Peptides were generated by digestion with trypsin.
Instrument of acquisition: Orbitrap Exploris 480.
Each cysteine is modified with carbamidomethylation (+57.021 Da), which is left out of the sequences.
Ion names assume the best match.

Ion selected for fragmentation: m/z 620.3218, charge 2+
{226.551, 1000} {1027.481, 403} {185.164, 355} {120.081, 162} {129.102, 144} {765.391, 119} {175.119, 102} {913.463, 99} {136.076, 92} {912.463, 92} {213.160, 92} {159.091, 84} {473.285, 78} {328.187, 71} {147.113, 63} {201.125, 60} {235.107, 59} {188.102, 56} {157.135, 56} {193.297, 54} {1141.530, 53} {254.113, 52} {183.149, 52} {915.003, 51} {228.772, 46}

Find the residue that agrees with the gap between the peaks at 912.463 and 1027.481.
A difference of 115.018 is observed; it matches aspartate (D), residue mass 115.027.

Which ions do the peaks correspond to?
- 175.119: y_1
- 473.285: y_4
- 765.391: y_6
- 912.463: y_7
- 1027.481: y_8
- 213.160: b_2
- 328.187: b_3
- 185.164: a_2
- 120.081: immonium F
- 136.076: immonium Y
- 913.463: y_7 M+1

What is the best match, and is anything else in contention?
LVDFYEANLR
ID confidence: 0.99

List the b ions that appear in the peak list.
b2 and b3.

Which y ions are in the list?
y1, y4, y6, y7 and y8.